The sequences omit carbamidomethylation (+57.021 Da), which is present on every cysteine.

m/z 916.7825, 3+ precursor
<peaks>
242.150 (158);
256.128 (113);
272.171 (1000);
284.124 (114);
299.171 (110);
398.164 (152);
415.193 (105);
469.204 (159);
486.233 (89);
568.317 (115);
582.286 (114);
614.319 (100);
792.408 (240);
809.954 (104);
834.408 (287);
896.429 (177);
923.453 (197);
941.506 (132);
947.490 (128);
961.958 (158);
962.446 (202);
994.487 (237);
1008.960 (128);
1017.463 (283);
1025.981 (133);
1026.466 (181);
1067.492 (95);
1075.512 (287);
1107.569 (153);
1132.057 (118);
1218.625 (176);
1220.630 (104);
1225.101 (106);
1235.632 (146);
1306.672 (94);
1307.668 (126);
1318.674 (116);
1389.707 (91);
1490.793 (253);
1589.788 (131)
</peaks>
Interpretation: (carb)-KENALVQMADGNQAQLAMSHLNGHK
How sure: secure, 99%
Calculated monoisotopic mass: 2747.3232 Da; Precursor mass error: +0.9 ppm; Explained intensity: 50%; Protein match: Polypyrimidine tract-binding protein 1 (PTBP1, P26599); Taxon: Homo sapiens; Observed mass: 2747.326 Da; Residues whose order the peaks leave open: K1-N3, A9-Q13, S19-H20, L21-K25
Peak identities: 242.150 int. QL | 284.124 b2-NH3 | 299.171 int. NAL | 398.164 b3-NH3 | 415.193 b3 | 469.204 b4-NH3 | 486.233 b4 | 568.317 y5 | 582.286 b5-NH3 | 792.408 y7 | 896.429 y17++ | 923.453 y8 | 961.958 y18++ | 994.487 y9 | 1017.463 y19-NH3++ | 1025.981 y19++ | 1075.512 y20++ | 1107.569 y10 | 1132.057 y21++ | 1235.632 y11 | 1306.672 y12 | 1307.668 y12 iso1

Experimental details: This sample is of Homo sapiens origin. Sample details: strain: LoVo. Digestion enzyme: trypsin. How were the ions fragmented? By HCD.